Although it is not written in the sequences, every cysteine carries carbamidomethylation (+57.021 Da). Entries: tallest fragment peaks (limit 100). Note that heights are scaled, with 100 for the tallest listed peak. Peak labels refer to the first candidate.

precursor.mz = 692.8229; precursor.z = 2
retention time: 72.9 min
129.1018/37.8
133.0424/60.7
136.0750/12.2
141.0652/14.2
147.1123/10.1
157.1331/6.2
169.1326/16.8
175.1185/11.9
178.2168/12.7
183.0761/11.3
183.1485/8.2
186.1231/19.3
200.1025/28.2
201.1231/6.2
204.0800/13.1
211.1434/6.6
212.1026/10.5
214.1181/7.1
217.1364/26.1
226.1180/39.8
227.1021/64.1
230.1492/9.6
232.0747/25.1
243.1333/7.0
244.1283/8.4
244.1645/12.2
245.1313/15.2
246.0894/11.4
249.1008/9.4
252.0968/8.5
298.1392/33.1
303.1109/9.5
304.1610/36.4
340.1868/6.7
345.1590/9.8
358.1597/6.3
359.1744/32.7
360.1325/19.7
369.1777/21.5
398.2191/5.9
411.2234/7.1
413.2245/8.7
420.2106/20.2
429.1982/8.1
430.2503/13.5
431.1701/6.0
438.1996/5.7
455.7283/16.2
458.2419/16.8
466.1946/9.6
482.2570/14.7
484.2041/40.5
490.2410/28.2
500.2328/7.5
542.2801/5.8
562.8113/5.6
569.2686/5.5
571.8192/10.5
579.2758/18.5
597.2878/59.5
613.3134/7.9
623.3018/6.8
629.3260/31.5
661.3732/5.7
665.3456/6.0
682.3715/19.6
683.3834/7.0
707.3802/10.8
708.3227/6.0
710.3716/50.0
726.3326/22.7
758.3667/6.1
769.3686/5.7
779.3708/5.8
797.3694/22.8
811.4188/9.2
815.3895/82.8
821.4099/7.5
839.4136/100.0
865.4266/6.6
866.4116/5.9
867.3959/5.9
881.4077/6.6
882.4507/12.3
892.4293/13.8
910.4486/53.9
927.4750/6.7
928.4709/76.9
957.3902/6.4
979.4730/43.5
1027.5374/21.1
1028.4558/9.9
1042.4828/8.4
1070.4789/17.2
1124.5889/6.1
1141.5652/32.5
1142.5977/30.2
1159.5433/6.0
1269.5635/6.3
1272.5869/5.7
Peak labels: 133.0424 C(cam) immonium | 183.1485 a2 | 211.1434 b2 | 226.1180 y2-H2O | 227.1021 y2-NH3 | 244.1283 y2 | 298.1392 y3-NH3 | 303.1109 int. ACA | 340.1868 b3 | 358.1597 int. DLE | 360.1325 int. CAQ | 369.1777 int. PEAA | 411.2234 b4 | 429.1982 int. ADLE | 431.1701 int. ACAQ | 482.2570 b5 | 484.2041 int. PEAAD | 579.2758 b6-H2O | 597.2878 b6 | 682.3715 a7 | 710.3716 b7 | 811.4188 a8 | 821.4099 b8-H2O | 839.4136 b8 | 882.4507 a9 | 892.4293 b9-H2O | 910.4486 b9 | 957.3902 y9-NH3 | 1042.4828 a10 | 1070.4789 b10 | 1269.5635 b12
Suggested sequence: LPEAADLEACAQP
How sure: almost certain, 98%
Also possible: nothing close
PTMs: only the fixed ones | Chemical formula: C58H93N15O22S | Monoisotopic mass: 1383.6340 Da | Precursor mass error: -2.0 ppm | Backbone bonds with an ion: 11 of 12 | Source protein: Membrane frizzled-related protein (MFRP, Q9BY79) | Location: 567-579 | Species: Homo sapiens | Observed mass: 1383.631 Da

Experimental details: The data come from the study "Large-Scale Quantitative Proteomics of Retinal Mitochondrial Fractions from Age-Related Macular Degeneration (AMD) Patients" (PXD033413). Source species: Homo sapiens. Sample details: material: retinal pigment epithelium, organelle-enriched fraction; clinical group: early AMD (Minnesota Grading System stage 2). The digestion used trypsin. The data come from Orbitrap Fusion Lumos.